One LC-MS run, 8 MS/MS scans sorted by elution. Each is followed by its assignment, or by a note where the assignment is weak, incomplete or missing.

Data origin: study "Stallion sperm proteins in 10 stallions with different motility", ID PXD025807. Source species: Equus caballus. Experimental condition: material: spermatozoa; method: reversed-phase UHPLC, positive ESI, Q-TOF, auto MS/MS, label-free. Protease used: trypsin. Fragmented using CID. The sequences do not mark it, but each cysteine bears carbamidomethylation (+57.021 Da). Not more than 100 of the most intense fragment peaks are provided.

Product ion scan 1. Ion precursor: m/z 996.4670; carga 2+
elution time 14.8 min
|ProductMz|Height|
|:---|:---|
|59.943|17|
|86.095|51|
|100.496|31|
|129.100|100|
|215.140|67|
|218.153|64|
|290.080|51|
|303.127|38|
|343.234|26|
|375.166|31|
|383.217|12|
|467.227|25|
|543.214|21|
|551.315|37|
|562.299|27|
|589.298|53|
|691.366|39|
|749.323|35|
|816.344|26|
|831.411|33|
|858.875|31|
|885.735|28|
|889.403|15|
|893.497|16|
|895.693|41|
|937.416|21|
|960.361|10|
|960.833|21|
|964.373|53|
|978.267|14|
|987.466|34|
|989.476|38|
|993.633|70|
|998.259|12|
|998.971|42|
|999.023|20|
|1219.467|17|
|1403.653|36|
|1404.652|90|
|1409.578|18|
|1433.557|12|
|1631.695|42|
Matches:
#1 TLKMDCSETHVQLACAK	probable
Labelled peaks:
| m/z | ion |
|---|---|
| 86.095 | imm. L/I |
| 215.140 | b2 |
| 218.153 | y2 |
| 343.234 | b3 |
| 375.166 | int(KMD) |
| 467.227 | int(ETHV) |
| 562.299 | y5 |
| 589.298 | b5 |
| 749.323 | b6 |
| 816.344 | y14-H2O++ |
| 889.403 | y15++ |
| 937.416 | y16-NH3++ |
| 987.466 | precursor-H2O++ |
| 1403.653 | y12 |
| 1631.695 | y14-H2O |

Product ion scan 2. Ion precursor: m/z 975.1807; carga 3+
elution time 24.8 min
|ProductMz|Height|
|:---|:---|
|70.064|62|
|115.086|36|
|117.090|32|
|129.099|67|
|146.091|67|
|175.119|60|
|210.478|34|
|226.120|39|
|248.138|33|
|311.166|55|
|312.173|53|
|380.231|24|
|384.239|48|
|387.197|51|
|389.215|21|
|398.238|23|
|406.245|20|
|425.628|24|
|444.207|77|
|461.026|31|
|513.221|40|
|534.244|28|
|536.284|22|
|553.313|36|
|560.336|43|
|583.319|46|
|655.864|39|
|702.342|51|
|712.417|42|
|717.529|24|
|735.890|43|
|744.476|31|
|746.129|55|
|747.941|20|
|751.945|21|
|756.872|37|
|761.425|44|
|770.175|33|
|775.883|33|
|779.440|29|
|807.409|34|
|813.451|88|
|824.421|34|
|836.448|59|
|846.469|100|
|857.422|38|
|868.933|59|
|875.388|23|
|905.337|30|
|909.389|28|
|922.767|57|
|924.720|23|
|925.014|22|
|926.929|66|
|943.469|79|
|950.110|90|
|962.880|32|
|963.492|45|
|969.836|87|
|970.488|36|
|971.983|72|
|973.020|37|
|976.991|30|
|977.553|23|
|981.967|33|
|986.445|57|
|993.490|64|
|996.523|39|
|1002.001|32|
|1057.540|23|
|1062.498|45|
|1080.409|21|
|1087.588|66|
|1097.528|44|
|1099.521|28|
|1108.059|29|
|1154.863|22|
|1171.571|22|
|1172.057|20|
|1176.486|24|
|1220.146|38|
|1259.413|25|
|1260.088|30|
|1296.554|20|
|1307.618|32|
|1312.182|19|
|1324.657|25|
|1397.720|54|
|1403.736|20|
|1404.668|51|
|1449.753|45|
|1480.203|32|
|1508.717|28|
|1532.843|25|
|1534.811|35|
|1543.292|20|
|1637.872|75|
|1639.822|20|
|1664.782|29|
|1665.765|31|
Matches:
#1 RTEPVKPIPQLNFPTEPLDCLTTTR	probable
Labelled peaks:
| m/z | ion |
|---|---|
| 70.064 | imm. P |
| 175.119 | y1 |
| 387.197 | b3 |
| 583.319 | b5 |
| 702.342 | y12++ |
| 775.883 | y13++ |
| 973.020 | b17++ |
| 993.490 | y17-NH3++ |
| 1002.001 | y17++ |
| 1664.782 | y14 |

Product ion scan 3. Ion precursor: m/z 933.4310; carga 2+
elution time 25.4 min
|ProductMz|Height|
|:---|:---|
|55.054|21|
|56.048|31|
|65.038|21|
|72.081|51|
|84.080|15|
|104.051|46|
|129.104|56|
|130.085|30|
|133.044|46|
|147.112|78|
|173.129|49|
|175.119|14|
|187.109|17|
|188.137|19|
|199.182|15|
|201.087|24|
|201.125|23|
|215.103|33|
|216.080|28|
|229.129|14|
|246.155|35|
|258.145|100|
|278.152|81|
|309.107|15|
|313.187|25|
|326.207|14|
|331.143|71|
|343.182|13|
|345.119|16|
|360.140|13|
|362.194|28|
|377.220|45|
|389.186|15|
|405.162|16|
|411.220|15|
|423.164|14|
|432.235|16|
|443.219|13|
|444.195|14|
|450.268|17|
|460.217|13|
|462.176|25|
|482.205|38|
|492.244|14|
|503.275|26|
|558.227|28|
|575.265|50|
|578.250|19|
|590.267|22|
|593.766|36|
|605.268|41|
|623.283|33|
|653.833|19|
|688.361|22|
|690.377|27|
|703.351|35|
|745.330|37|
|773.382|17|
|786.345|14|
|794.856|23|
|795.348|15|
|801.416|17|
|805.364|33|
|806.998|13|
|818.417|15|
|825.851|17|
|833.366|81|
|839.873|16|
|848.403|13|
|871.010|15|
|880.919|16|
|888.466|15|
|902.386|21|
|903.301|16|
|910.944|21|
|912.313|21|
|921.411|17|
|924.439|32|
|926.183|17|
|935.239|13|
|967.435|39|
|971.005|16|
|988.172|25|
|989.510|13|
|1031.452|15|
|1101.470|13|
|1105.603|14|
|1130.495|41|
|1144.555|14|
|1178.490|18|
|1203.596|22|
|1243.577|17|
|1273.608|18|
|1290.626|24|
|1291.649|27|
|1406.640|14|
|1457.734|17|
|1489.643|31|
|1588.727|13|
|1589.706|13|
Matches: no reliable match
Seems to contain ions of: AVCMLSNTTAIAEAWAR, charge 2, m/z 932.96; its peaks: y1 175.119, y2 246.155, b3 331.143, y3 432.235, y4 503.275, b5 575.265, y6 703.351

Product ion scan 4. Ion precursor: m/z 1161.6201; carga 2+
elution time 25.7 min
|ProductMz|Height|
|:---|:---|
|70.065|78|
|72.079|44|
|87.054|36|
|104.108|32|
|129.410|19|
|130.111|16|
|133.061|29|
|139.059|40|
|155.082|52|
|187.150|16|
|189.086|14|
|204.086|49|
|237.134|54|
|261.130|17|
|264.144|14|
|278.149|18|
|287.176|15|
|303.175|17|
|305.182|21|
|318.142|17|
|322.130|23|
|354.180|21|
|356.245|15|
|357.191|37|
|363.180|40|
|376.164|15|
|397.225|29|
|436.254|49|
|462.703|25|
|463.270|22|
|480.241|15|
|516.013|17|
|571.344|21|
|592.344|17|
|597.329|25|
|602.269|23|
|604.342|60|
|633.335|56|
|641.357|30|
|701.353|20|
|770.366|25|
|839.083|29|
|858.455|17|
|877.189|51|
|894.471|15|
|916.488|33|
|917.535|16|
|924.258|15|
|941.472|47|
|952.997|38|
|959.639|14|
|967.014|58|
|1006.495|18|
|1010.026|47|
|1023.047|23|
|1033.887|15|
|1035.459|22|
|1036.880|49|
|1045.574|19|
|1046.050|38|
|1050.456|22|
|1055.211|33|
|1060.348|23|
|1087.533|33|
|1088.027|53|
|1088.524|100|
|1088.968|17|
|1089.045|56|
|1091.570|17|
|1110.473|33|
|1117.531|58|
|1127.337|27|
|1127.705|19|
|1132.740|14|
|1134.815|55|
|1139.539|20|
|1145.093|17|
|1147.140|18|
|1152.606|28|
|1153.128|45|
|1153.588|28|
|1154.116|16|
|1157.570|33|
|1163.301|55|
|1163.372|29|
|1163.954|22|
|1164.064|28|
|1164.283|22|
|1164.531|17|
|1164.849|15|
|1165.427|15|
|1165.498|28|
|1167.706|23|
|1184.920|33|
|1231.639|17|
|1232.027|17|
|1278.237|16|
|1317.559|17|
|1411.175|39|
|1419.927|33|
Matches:
#1 AKRPGVYTATWPYLNWIASK	probable
Labelled peaks:
| m/z | ion |
|---|---|
| 70.065 | imm. P |
| 72.079 | imm. V |
| 87.054 | imm. N |
| 287.176 | y3-H2O |
| 305.182 | y3 |
| 356.245 | b3 |
| 604.342 | y5 |
| 701.353 | y6-NH3 |
| 952.997 | b16++ |
| 1045.574 | b10 |
| 1091.570 | y9 |
| 1152.606 | precursor-H2O++ |
| 1153.128 | precursor-NH3++ |
| 1231.639 | b11 |

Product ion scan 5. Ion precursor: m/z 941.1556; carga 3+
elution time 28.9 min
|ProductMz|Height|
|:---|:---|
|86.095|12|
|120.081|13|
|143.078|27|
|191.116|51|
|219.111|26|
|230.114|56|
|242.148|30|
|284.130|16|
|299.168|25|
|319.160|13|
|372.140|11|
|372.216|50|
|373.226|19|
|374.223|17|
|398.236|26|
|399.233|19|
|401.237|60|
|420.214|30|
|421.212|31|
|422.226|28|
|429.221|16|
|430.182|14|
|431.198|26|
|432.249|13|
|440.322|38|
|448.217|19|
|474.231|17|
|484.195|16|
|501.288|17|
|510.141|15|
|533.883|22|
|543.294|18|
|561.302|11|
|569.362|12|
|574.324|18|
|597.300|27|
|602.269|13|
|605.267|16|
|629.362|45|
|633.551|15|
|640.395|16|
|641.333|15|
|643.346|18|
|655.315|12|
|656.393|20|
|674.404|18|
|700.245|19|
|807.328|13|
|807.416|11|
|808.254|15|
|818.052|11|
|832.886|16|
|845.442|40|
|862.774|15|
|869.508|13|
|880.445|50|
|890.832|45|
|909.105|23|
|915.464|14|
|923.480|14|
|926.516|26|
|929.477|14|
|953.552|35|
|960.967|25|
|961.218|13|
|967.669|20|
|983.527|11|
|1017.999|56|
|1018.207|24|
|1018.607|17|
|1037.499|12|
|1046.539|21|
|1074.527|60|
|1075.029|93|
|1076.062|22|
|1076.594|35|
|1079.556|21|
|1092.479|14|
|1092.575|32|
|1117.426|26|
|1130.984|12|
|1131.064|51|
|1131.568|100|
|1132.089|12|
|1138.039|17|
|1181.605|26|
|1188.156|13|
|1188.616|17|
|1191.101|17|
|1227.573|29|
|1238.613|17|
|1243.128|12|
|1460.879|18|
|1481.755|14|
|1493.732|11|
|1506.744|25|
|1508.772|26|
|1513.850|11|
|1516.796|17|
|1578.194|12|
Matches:
#1 AFTQLLLDDDCPTAIFPSRPFLQR	probable
Labelled peaks:
| m/z | ion |
|---|---|
| 86.095 | imm. L/I |
| 120.081 | imm. F |
| 191.116 | a2 |
| 219.111 | b2 |
| 399.233 | y3-NH3 |
| 431.198 | b4-NH3 |
| 448.217 | b4 |
| 543.294 | b5-H2O |
| 561.302 | b5 |
| 574.324 | y9++ |
| 643.346 | y5-NH3 |
| 845.442 | y14++ |
| 983.527 | y8-NH3 |
| 1017.999 | y17++ |
| 1074.527 | y18++ |
| 1075.029 | y18++ isotope |
| 1131.064 | y19++ |
| 1131.568 | y19++ isotope |
| 1243.128 | y21-NH3++ |

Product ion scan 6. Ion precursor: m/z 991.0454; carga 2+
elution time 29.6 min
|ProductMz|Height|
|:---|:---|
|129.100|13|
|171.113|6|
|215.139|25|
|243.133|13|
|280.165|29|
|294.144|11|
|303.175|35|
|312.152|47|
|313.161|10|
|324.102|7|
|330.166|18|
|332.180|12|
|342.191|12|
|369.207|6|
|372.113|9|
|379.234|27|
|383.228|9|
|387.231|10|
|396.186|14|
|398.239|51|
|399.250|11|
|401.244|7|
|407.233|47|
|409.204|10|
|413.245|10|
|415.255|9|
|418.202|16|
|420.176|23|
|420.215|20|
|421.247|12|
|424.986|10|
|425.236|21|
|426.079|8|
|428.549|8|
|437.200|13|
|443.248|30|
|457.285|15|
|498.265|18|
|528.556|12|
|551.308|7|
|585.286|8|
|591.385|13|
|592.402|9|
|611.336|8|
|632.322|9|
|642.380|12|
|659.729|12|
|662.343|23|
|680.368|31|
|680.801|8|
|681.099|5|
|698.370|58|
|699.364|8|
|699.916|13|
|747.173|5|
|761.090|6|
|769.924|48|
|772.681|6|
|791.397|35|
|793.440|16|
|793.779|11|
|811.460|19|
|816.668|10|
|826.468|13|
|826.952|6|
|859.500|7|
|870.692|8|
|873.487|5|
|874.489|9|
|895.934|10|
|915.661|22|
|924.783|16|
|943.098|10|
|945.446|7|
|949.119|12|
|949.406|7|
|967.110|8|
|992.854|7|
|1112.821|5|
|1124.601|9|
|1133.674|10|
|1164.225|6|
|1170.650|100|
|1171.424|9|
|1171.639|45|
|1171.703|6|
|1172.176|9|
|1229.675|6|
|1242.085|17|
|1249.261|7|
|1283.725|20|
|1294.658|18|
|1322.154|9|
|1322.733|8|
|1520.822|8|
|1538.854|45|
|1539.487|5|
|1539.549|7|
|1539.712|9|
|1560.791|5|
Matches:
#1 ELSLPSAIPTVLQLTDQR	probable
Labelled peaks:
| m/z | ion |
|---|---|
| 215.139 | a2 |
| 243.133 | b2 |
| 303.175 | y2 |
| 312.152 | b3-H2O |
| 330.166 | b3 |
| 383.228 | int(AIPT) |
| 415.255 | a4 |
| 418.202 | y3 |
| 425.236 | b4-H2O |
| 443.248 | b4 |
| 642.380 | y11++ |
| 680.368 | b7-H2O |
| 698.370 | b7 |
| 769.924 | y14++ |
| 793.440 | b8-H2O |
| 811.460 | b8 |
| 826.468 | y15++ |
| 873.487 | y7 |
| 1170.650 | y10 |
| 1283.725 | y11 |
| 1520.822 | y14-H2O |
| 1538.854 | y14 |

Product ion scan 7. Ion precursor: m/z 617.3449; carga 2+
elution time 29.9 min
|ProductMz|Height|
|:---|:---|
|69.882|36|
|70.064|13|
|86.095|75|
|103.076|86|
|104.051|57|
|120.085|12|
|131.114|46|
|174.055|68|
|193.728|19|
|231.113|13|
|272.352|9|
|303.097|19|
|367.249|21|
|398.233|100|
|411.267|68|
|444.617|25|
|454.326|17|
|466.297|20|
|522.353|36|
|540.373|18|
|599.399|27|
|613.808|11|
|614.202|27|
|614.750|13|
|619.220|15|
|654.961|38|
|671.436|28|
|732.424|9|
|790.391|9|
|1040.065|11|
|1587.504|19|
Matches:
#1 (+42.01)-MEFLQVLRR	probable
Labelled peaks:
| m/z | ion |
|---|---|
| 86.095 | imm. L/I |
| 104.051 | imm. M |
| 174.055 | b1 |
| 303.097 | b2 |
| 466.297 | y7++ |
| 671.436 | y5 |
| 790.391 | b6 |

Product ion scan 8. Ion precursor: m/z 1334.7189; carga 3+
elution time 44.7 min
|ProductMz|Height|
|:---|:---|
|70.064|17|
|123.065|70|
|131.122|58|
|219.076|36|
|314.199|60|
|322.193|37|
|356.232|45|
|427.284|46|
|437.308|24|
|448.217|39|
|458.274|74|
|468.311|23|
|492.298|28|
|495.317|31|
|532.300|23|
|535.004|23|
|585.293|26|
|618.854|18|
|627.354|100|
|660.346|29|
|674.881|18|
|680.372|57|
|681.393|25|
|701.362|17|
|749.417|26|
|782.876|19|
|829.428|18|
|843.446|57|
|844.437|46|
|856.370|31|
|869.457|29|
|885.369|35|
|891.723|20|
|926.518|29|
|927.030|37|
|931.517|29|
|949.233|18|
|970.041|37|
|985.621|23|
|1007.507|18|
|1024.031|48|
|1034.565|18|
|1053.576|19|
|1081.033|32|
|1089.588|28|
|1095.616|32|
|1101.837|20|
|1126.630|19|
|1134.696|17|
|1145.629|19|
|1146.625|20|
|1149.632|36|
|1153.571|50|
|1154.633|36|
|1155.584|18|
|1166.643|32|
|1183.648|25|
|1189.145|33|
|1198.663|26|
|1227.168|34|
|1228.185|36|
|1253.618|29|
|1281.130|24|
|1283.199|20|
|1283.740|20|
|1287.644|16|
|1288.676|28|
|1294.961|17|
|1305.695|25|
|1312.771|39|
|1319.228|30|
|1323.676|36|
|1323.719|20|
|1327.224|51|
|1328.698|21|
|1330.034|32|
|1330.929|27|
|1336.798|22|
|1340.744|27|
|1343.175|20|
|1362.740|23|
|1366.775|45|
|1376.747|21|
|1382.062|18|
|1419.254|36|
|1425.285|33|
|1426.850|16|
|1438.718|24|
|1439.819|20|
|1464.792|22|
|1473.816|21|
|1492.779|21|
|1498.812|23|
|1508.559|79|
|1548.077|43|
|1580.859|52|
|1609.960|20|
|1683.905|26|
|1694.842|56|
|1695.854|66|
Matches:
#1 APNYRQPIIISIMLQLSQQLSGINAVFYYSTGIFR	probable
Labelled peaks:
| m/z | ion |
|---|---|
| 70.064 | imm. P |
| 322.193 | y2 |
| 437.308 | int(PIII) |
| 492.298 | y4 |
| 627.354 | b11++ |
| 674.881 | b12-H2O++ |
| 680.372 | y6 |
| 749.417 | b13++ |
| 843.446 | y7 |
| 926.518 | b16++ |
| 970.041 | b17++ |
| 1024.031 | y18-NH3++ |
| 1053.576 | b9 |
| 1089.588 | b19-NH3++ |
| 1145.629 | b20-H2O++ |
| 1149.632 | b10-NH3 |
| 1153.571 | y9 |
| 1154.633 | b20++ |
| 1189.145 | b21-H2O++ |
| 1283.199 | b23++ |
| 1323.676 | y11 |
| 1328.698 | precursor-H2O+++ |
| 1366.775 | b12 |
| 1425.285 | b26++ |
| 1498.812 | b27++ |
| 1694.842 | y15 |
| 1695.854 | y15 isotope |